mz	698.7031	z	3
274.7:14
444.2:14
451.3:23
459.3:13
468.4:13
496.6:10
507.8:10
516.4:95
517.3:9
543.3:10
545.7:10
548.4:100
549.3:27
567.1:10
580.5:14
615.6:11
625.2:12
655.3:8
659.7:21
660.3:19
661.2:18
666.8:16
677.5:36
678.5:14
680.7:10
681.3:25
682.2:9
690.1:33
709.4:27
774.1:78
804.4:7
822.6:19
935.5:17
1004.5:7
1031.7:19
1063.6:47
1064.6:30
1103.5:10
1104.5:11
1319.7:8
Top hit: VTFPSDEDIVSGAVEPK[TMTpro]
How sure: very likely, 90%
Chemical formula: C87[13C]7H149N19[15N]2O32; Monoisotopic mass: 2093.0853 Da; Error: +1.0 ppm; Cleavages seen: 5 of 16; Residues whose order the peaks leave open: V1-I9, S11-V14
Annotated peaks:
548.4 → y(2)
774.1 → b(15)²⁺
677.5 → y(3)
549.3 → y(2) M+1
709.4 → b(14)²⁺
451.3 → y(1)
822.6 → b(16)²⁺
274.7 → y(2)²⁺
678.5 → y(3) M+1
543.3 → b(10)-H2O²⁺
496.6 → y(7)²⁺
1103.5 → b(10)
545.7 → y(8)²⁺
1004.5 → b(9)

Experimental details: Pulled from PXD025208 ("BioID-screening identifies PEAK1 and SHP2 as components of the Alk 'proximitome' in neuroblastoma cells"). Organism: Homo sapiens. Conditions of this sample: strain: neuroblastoma cell line expressing inducible ALK-BirA*; material: cells; extract: streptavidin pull-down of biotinylated proteins. Digestion enzyme: trypsin. Measured on Orbitrap Fusion Lumos (CID). Expect fragment mass errors of up to 0.5 m/z.